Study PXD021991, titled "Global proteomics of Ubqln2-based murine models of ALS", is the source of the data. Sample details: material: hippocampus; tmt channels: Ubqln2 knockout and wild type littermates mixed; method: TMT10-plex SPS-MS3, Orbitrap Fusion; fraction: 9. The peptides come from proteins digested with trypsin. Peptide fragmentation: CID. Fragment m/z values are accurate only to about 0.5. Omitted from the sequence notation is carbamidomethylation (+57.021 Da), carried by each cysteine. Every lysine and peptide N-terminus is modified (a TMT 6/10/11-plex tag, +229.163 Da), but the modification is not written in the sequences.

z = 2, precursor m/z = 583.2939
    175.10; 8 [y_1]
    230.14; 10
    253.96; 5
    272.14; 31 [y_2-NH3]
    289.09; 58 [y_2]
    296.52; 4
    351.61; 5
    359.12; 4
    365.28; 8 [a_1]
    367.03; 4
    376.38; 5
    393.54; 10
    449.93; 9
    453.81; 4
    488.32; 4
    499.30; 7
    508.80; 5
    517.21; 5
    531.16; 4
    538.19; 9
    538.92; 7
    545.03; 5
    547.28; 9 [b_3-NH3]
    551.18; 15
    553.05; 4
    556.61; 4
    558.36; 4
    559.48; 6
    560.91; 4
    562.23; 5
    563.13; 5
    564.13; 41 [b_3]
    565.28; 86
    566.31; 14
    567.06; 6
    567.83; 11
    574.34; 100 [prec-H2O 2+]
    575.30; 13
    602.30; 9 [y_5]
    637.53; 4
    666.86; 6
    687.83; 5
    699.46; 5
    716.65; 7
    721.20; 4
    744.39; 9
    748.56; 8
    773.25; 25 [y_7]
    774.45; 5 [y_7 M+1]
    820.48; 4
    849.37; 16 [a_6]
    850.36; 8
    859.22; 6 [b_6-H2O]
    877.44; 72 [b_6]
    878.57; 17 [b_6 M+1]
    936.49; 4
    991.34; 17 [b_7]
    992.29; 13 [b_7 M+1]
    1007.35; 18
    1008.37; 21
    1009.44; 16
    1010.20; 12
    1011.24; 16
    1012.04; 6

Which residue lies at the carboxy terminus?
Arginine, i.e. R.

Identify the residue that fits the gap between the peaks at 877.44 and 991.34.
The distance between the peaks is 113.90, which fits the residue mass of asparagine (N), 114.04.

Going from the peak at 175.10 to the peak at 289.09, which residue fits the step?
Peak-to-peak difference 113.99; matches asparagine (N), residue mass 114.04.

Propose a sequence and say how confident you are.
YGNPSENR (98%)

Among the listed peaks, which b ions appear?
b3, b6 and b7.

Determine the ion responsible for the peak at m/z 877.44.
The ion at m/z 877.44 is b_6, corresponding to the first 6 residues (YGNPSE), charge 1+.

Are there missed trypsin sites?
There are none.